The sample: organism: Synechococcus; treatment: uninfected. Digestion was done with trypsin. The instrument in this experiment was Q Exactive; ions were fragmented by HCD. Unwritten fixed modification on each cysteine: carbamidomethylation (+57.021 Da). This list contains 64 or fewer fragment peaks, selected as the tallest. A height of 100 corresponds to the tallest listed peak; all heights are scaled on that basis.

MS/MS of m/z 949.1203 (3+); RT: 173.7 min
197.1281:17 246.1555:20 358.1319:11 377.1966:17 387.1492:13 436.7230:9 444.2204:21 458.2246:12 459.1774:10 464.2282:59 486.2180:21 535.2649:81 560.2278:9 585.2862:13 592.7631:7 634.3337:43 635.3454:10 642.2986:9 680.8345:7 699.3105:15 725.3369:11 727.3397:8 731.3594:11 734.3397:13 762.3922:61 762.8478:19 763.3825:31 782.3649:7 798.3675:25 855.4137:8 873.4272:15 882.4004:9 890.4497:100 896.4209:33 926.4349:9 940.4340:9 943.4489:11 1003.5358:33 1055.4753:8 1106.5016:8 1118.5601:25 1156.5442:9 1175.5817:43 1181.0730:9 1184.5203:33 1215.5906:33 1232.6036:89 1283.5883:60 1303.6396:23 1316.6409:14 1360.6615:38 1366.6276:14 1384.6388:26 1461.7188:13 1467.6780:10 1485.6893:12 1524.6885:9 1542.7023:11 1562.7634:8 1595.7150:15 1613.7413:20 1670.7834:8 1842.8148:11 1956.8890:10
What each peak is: 246.1555 = y2 +AR, 377.1966 = y3 +M, 464.2282 = y4 +S, 535.2649 = y5 +A, 634.3337 = y6 +V, 762.3922 = y7 +Q, 890.4497 = y8 +Q, 1003.5358 = y9 +I, 1118.5601 = y10 +D, 1175.5817 = y11 +G, 1232.6036 = y12 +G, 1303.6396 = y13 +A, 1360.6615 = y14 +G, 680.8345 = y14^2, 1461.7188 = y15 +T, 731.3594 = y15^2, 1562.7634 = y16 +T, 387.1492 = b4, 486.2180 = b5 +V, 585.2862 = b6 +V, 926.4349 = b9 +FGH, 1055.4753 = b10 +E, 1184.5203 = b11 +E, 592.7631 = b11^2, 1283.5883 = b12 +V, 642.2986 = b12^2, 1384.6388 = b13 +T, 1485.6893 = b14 +T, 1542.7023 = b15 +G, 1613.7413 = b16 +A, 1842.8148 = b19 +GGD, 1106.5016 = b22^2 +IQQ, 873.4272 = y8-17, 436.7230 = y8-18^2, 1366.6276 = b13-18, 1467.6780 = b14-18, 734.3397 = b14-18^2, 1524.6885 = b15-18, 762.8478 = b15-18^2, 798.3675 = b16-18^2, 458.2246 = a5, 943.4489 = parent-17^3
Call: AAEDVVFGHEEVTTGAGGDIQQVASMAR
Probability: 0.99
Modified residues: none
Molecular formula: C119H189N35O44S
Explained intensity: 78%
Bonds covered: 21 of 27
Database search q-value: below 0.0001
Observed mass: 2844.339 Da
Order not shown by the fragments: A1-D4, F7-H9, A27-R28